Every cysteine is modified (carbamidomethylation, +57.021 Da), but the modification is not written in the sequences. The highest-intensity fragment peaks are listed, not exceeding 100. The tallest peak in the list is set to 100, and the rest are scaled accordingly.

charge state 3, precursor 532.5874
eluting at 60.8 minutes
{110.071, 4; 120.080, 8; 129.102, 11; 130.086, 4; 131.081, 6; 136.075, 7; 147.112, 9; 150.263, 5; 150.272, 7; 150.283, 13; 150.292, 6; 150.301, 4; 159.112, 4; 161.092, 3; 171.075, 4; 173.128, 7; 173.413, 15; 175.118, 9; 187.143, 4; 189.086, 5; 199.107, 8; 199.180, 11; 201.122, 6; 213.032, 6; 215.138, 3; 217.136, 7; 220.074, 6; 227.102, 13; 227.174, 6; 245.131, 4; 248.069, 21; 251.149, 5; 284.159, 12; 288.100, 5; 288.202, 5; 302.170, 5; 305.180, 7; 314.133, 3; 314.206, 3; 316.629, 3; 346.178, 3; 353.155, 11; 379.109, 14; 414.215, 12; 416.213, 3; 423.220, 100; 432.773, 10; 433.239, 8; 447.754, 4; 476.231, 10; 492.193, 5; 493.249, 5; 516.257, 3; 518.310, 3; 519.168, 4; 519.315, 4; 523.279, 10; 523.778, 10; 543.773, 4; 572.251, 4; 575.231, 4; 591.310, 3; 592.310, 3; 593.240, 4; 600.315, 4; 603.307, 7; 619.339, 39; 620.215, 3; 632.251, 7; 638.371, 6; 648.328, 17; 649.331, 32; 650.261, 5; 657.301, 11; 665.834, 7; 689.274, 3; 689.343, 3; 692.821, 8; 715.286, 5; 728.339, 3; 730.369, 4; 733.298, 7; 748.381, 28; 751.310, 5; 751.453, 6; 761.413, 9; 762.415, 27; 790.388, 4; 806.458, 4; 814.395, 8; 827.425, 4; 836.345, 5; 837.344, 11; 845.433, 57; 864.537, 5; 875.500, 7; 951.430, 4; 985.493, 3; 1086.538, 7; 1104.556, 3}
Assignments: y1 at 147.11; y3 at 305.18; y4 at 433.24; y6 at 619.34; y7 at 748.38; y8 at 845.43; y8++ at 423.22; y11 at 1104.56; b2 at 248.07; b3 at 379.11; b4 at 492.19; b5 at 593.24; b6 at 650.26; b7 at 751.31; y1-H2O at 129.10; y1-NH3 at 130.09; y2-NH3 at 201.12; y4-NH3 at 416.21; y7-H2O at 730.37; y8-H2O at 827.43; y8-H2O++ at 414.22; y10-H2O at 985.49; y10-H2O++ at 493.25; y11-H2O at 1086.54; y11-H2O++ at 543.77; y12-H2O++ at 600.32; y13-H2O++ at 665.83; b5-H2O at 575.23; b6-H2O at 632.25; b7-H2O at 733.30; a2 at 220.07; int. LT-CO at 187.14; int. TP at 199.11; int. LT at 215.14; int. ML-CO at 217.14; int. PE at 227.10; int. ML at 245.13; int. PES at 314.13; int. MLT at 346.18
Top candidate: SCMLTGTPESVQSAK (confident)
Modified residues: only the fixed ones
Formula: C64H110N18O25S2
Calculated monoisotopic mass: 1594.7331 Da
Precursor error: +4.6 ppm
Intensity explained: 51%
Cleavages seen: 11 of 14
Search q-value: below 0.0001
Protein: Far upstream element-binding protein 1 (FUBP1, Q96AE4)
Protein positions: 147-161
Measured neutral mass: 1594.740 Da
Residues the ladder does not order: S1-C2, S10-V11, S13-A14
Another precursor seems to contribute: STIIGESISR [z=2] - y1 at 175.12; b2 at 189.09; b3 at 302.17; y5 at 591.31; y6 at 648.33; y7 at 761.41

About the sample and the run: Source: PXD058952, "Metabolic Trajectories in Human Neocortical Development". The biological material was derived from Homo sapiens. Enzymatic digestion was performed using trypsin. Instrument: Orbitrap Fusion, HCD.